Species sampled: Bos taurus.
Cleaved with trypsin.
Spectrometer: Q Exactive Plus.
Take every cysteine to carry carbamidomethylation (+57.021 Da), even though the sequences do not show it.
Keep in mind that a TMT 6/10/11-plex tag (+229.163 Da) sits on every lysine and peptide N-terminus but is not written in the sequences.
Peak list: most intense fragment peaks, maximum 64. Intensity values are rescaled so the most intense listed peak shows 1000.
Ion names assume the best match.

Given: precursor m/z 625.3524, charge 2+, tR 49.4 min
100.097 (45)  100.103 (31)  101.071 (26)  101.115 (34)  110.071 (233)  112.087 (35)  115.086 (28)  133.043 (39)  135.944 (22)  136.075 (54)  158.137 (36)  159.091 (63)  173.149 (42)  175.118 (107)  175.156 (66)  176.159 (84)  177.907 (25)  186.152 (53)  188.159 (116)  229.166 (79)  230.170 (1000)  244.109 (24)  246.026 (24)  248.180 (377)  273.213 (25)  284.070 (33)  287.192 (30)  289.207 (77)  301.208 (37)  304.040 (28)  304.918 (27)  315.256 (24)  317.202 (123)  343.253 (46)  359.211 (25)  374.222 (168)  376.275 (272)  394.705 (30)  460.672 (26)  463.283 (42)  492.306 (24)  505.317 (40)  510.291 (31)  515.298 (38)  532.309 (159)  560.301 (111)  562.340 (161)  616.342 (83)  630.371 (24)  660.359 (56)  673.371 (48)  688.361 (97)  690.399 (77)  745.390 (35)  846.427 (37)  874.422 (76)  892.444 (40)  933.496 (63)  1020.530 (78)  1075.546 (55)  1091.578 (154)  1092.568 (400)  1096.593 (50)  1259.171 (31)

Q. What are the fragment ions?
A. 376.28 = y1, 505.32 = y2, 562.34 = y3, 690.40 = y4, 933.50 = y6, 317.20 = b1, 374.22 = b2, 560.30 = b3, 688.36 = b4, 745.39 = b5, 874.42 = b6, 673.37 = y4-17, 289.21 = a1, 532.31 = a3, 846.43 = a6, 616.34 = parent-18^2+, 101.07 = imm(Q), 159.09 = imm(W), 230.17 = whole tag

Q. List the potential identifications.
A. SGWQGEK (very strong, 99%)

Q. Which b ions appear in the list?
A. b1, b2, b3, b4, b5 and b6.

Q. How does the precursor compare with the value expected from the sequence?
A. Computed m/z 625.3507, giving +2.7 ppm error.

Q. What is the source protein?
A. Vitamin K-dependent protein S (PROS1, P07224), residues 147 to 153.

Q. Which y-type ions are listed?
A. y1, y2, y3, y4 and y6.